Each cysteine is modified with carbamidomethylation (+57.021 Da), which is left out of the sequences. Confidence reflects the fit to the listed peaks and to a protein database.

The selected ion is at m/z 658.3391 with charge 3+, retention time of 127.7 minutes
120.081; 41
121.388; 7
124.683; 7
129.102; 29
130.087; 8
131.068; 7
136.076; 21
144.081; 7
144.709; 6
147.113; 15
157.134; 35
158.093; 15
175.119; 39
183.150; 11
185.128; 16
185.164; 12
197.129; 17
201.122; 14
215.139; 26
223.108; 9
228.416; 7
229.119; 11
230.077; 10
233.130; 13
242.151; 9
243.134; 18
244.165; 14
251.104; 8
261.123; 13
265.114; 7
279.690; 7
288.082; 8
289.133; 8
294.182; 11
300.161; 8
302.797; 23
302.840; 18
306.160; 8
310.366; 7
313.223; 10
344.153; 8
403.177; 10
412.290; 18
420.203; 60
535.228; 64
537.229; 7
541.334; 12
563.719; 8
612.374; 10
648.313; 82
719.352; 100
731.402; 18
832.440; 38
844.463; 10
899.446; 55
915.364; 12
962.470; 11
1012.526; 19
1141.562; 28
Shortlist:
- KALVEAN(deam)GDIELAIDNMR (prob. 95%)
Modifications: deamidation on N7; Molecular formula: C83H141N23O30S; Theoretical neutral mass: 1971.9935 Da; Precursor error: +1.0 ppm; Matched intensity: 63%; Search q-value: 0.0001; Source protein: Elongation factor Ts (tsf, B4F2D2); Location: 25-42; Stretches of unproven order: K1-L3, N7-D9
Peak annotations:
719.35	y6
648.31	y5
535.23	y4
420.20	y3
899.45	b9
175.12	y1
832.44	y7
157.13	int. AL-28
1141.56	b11
215.14	int. IE-28
1012.53	b10
412.29	b4
243.13	int. IE
185.13	int. AL
158.09	y1-17
201.12	int. VE-28
541.33	b5
229.12	int. VE
313.22	b3
230.08	int. DN
612.37	b6
403.18	y3-17
289.13	y2-17
288.08	int. N(deam)GD
306.16	y2

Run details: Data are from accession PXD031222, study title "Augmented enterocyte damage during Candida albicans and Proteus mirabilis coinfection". The study covers Candida albicans and Proteus mirabilis HI4320. Experimental condition: strain: HI4320; medium: KBM cell culture medium; treatment: none (unconditioned medium); time: 5 h. Proteolytic enzyme: trypsin. Acquired on Q Exactive HF.